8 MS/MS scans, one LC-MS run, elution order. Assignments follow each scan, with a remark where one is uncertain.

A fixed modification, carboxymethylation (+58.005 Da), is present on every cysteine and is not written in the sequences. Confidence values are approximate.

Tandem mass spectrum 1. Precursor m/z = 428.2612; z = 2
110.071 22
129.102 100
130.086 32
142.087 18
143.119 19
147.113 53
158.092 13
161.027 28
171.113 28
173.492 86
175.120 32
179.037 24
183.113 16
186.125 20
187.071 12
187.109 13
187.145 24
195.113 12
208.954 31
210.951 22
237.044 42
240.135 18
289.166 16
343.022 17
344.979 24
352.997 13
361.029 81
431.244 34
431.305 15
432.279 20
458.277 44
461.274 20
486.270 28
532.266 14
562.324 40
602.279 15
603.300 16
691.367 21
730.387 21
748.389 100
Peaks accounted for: none
Proposed peptides: no confident match

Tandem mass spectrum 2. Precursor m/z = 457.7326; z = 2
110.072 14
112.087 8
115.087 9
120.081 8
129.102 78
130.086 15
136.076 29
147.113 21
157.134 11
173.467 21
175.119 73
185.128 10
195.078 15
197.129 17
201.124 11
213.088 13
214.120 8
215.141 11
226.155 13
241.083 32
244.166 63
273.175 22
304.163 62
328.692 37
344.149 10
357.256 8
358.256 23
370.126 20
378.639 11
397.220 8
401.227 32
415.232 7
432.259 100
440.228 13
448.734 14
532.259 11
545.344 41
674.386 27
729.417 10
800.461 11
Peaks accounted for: [(175.119, "y_1"), (304.163, "y_2"), (432.259, "y_3"), (545.344, "y_4"), (273.175, "y_4++"), (674.386, "y_5"), (241.083, "b_2"), (370.126, "b_3"), (415.232, "y_3-NH3"), (328.692, "y_5-H2O++"), (213.088, "a_2"), (448.734, "parent-H2O++"), (112.087, "imm. R-NH3")]
Proposed peptides: {"[Gln->pyro-Glu]-QEELKER": "very likely"}

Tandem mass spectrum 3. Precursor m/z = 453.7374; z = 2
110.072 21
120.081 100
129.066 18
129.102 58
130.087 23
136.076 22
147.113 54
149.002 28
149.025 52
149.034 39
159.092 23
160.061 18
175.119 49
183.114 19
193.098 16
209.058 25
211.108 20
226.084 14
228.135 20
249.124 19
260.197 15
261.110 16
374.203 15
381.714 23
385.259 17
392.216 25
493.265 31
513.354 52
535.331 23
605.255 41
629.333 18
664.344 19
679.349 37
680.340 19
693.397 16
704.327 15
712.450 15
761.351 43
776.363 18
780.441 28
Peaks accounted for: [(147.113, "y_1"), (392.216, "y_4"), (493.265, "y_5"), (679.349, "y_6"), (228.135, "b_2"), (129.102, "y_1-H2O"), (130.087, "y_1-NH3"), (374.203, "y_4-H2O"), (776.363, "y_7-NH3"), (211.108, "b_2-NH3"), (159.092, "imm. W")]
Proposed peptides: {"LNWTGTSK": "very likely"}

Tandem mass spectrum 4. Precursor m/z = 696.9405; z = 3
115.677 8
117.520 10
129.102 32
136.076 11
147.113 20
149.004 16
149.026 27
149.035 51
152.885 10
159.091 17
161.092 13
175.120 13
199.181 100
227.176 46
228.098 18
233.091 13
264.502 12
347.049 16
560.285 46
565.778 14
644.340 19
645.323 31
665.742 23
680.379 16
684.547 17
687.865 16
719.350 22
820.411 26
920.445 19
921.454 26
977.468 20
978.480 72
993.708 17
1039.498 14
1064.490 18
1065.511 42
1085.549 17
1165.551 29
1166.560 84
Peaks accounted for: none
Proposed peptides: no confident match

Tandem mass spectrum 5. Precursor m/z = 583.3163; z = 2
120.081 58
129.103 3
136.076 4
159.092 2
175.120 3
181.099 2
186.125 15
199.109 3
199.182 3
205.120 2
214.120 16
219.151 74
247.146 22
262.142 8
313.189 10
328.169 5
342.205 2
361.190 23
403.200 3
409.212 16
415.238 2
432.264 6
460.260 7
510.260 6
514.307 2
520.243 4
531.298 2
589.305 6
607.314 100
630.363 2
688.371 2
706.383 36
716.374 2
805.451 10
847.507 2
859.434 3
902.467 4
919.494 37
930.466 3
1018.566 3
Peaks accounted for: none
Proposed peptides: no peptide assigned

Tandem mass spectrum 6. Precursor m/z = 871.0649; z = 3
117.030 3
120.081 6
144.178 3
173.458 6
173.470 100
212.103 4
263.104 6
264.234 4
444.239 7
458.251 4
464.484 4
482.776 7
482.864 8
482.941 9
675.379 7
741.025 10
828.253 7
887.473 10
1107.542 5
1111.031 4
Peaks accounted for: none
Proposed peptides: not identified

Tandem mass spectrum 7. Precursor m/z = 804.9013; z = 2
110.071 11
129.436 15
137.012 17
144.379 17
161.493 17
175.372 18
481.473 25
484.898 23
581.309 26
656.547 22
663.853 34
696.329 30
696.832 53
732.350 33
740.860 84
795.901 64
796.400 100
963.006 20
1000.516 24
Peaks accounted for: none
Proposed peptides: unknown

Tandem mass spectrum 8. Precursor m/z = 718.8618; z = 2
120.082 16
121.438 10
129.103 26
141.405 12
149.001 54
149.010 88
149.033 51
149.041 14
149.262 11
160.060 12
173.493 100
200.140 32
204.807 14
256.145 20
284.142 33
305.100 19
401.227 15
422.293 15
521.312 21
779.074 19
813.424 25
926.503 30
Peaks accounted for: none
Proposed peptides: unidentified

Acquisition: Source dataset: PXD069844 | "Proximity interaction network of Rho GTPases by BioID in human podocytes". This one is from Homo sapiens. Protease for the digest: trypsin. Recorded on Orbitrap Fusion.